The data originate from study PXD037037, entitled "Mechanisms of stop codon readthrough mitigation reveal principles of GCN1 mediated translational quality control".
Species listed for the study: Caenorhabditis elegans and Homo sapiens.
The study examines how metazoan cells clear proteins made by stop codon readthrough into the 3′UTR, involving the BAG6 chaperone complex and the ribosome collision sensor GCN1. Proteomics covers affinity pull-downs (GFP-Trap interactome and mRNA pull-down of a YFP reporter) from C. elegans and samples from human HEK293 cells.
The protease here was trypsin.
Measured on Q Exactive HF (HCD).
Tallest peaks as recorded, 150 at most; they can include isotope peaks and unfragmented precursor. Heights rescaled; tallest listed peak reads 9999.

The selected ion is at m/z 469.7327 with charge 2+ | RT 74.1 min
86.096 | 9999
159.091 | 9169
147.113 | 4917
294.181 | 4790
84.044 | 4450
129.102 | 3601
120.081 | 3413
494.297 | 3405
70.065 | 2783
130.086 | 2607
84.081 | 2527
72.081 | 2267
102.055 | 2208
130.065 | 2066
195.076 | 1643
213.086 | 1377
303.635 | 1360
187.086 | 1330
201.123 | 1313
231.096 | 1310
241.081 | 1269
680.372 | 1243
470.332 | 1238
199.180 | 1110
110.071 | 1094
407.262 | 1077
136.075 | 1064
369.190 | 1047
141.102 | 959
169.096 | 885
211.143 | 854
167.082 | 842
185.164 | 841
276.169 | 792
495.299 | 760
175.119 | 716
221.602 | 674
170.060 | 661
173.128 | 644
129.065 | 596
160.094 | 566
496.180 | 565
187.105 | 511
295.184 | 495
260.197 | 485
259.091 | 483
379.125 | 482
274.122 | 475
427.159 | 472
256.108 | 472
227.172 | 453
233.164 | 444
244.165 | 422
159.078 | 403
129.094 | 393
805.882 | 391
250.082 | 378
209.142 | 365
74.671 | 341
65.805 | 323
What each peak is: y1 +K at 147.113, y2 +F at 294.181, y3 +L at 407.262, y4 +S at 494.297, y5 +W at 680.372, b2 +EE at 259.091, y1-H2O at 129.102, y1-NH3 at 130.086, y2-H2O at 276.169, b2-H2O at 241.081, b3-H2O at 427.159, a1 at 102.055, a2 at 231.096, int SL-CO at 173.128, int SL at 201.123, immonium E-H2O at 84.044, immonium K-NH3 at 84.081, immonium L/I at 86.096, immonium F at 120.081, immonium W at 159.091, immonium W M+1 at 160.094, y2 M+1 at 295.184, y4 M+1 at 495.299
Rank 1: EEWSLFK
Confidence: 0.99
Not ruled out: none in contention
PTMs: none; Monoisotopic mass: 937.4545 Da; Error: -3.9 ppm; Share of listed intensity explained: 66%; Source protein: Afadin- and alpha-actinin-binding protein (SSX2IP, Q9Y2D8); Position in protein: 434-440; Taxon: Homo sapiens; Measured neutral mass: 937.451 Da; Residues the ladder does not order: none